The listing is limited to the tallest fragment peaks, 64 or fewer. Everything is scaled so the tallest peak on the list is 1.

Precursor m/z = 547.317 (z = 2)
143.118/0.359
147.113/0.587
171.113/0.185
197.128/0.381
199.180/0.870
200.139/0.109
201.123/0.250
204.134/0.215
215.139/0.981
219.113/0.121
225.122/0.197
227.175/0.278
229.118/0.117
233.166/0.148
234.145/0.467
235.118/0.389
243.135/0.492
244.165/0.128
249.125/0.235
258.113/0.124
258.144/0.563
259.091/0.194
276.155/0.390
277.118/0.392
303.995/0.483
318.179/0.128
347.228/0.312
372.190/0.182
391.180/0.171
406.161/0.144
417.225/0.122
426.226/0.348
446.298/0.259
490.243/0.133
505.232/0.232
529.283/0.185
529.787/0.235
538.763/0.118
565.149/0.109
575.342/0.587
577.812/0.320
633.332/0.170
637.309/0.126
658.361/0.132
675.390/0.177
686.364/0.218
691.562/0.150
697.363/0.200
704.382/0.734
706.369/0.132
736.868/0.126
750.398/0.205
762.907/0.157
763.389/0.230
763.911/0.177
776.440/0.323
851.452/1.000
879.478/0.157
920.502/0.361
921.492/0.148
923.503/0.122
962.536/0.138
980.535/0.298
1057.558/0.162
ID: LGFTGSTLIGK, probability 0.90
Mods: none | Formula: C50H84N12O15 | Taxon: Bos taurus | Measured neutral mass: 1092.619 Da
Annotated peaks: 147.113 y1, 204.134 y2, 675.390 y7, 776.440 y8, 923.503 y9, 980.535 y10, 171.113 b2, 318.179 b3, 658.361 y7-NH3, 962.536 y10-H2O, 143.118 a2
Probable second peptide in the scan: ILEQPHAVLFVDEK/3 at m/z 546.63, with 227.175 b2, 276.155 y2, 391.180 y3, 750.398 y6, 920.502 y8, 1057.558 y9

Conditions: The material is from Bos taurus. Sample conditions: material: hypothalamic arcuate nucleus. Protease used: trypsin. The mass spectrometer used was Q Exactive HF, with HCD as the fragmentation method.